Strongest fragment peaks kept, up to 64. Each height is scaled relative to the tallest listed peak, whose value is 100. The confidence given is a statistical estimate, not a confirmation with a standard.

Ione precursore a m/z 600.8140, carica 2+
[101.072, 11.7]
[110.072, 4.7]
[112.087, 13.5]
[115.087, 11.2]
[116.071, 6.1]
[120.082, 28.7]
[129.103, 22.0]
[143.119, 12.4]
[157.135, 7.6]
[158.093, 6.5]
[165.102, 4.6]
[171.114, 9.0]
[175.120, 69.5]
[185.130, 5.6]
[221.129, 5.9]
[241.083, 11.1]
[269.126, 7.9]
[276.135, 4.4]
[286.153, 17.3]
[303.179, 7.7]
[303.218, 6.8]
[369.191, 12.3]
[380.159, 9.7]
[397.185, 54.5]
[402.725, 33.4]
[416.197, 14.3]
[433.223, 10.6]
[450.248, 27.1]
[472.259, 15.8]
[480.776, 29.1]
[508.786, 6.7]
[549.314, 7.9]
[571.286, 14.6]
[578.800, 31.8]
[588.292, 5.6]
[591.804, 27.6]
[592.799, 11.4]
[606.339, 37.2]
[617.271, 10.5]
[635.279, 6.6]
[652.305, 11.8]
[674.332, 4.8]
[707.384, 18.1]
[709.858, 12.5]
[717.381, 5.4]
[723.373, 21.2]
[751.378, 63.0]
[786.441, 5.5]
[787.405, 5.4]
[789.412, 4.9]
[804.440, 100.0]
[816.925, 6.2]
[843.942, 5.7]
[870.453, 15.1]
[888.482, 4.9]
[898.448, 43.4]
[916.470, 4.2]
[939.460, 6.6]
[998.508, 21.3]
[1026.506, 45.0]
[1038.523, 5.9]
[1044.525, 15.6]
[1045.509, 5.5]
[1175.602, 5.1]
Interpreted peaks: 101.072 (Q immonium), 112.087 (R-NH3 immonium), 120.082 (F immonium), 158.093 (y1-NH3), 175.120 (y1), 241.083 (b2), 276.135 (internal FQ), 286.153 (y2-NH3), 303.179 (y2), 369.191 (a3), 380.159 (b3-NH3), 397.185 (b3), 402.725 (y7^2+), 433.223 (y3-NH3), 450.248 (y3), 472.259 (y8-NH3^2+), 480.776 (y8^2+), 549.314 (y4), 591.804 (prec-H2O^2+), 606.339 (y5), 635.279 (b6-NH3), 652.305 (b6), 707.384 (y6), 751.378 (b7), 804.440 (y7), 870.453 (a8), 898.448 (b8), 998.508 (a9), 1026.506 (b9)
Proposed sequence: [-17.0265]-QERPTGVFQR 99%
Formula: C52H81N17O16
Calculated monoisotopic mass: 1199.6047 Da
Mass error: +7.3 ppm
Share of listed intensity explained: 71%
Source protein: Hsp20/alpha crystallin family protein (C3Y92_04345, A0A4V0YQJ4)
Residues whose order the peaks leave open: Q1-E2

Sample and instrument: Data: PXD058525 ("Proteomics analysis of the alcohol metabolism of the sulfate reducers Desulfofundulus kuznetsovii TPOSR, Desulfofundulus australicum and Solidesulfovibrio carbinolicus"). Sample details: material: cells; genotype: wild type; treatment: electron donor: methanol; dose: 20 mM; medium: sulfate basal medium with cobalt and vitamin B12; time: mid-exponential phase. Cleaved with trypsin. Which instrument and fragmentation? Orbitrap Exploris 480 and HCD.